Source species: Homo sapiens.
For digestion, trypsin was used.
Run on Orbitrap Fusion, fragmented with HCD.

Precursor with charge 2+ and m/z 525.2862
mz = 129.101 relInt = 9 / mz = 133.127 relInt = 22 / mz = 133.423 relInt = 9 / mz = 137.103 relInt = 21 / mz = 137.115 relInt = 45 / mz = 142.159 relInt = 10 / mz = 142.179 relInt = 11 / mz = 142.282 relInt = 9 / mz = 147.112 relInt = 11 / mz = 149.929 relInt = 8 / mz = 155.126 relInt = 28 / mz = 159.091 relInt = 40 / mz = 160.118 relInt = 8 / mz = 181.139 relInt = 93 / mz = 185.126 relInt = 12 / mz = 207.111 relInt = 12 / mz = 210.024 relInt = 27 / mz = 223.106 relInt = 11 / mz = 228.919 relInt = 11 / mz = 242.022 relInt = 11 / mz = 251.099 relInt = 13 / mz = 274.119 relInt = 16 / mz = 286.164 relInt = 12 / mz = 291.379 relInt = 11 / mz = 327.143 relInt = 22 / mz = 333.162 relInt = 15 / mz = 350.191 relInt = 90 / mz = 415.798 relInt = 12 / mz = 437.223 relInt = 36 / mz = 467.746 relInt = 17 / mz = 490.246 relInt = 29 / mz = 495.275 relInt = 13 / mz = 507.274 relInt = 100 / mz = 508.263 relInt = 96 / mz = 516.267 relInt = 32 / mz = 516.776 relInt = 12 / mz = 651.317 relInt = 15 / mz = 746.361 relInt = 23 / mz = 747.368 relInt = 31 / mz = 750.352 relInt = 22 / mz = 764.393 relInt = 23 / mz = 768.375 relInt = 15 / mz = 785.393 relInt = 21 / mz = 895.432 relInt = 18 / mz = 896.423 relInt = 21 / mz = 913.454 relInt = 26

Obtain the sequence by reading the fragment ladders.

The precursor ion (m/z 525.2862, charge 2+) has a neutral mass of 1048.558 Da.

y series from the C-terminal end, starting value H2O + H+ (19.018):
y1 155.126: +136.108 = K(+8.01)
y2 286.164: +131.038 = M
y? 785.393: +499.229 = a gap, left open
y? 913.454: +128.061 = Q
From the last y ion up to MH+: 136.11 = K(+8.01)

b series | from N-terminus | start H+ (1.007):
b? 651.317: +650.310 = a gap, left open
b? 764.393: +113.076 = L/I
b? 895.432: +131.039 = M
From the final b ion to the whole peptide (MH+ minus water): 136.12 = K(+8.01)

b 651.317 plus y 785.393 differs from the neutral mass plus two protons by 386.14 = a gap, left open

What the steps support is K[+8.0142]Q[gap 386.14]LMK[+8.0142]; they leave the rest open. L is written for L/I.

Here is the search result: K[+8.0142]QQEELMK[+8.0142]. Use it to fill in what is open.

QEE accounts for the 386.14 gap (calc. 386.144).
Total: 1048.556 Da calculated, 1048.558 Da from the precursor.

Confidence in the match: almost certain, 99%
Fragment assignments:
m/z 137.12: y1-H2O
m/z 155.13: y1
m/z 286.16: y2
m/z 516.27: precursor-H2O++
m/z 516.78: precursor-NH3++
m/z 651.32: b5
m/z 747.37: b6-NH3
m/z 764.39: b6
m/z 768.38: y6-NH3
m/z 785.39: y6
m/z 895.43: b7
m/z 896.42: y7-NH3
m/z 913.45: y7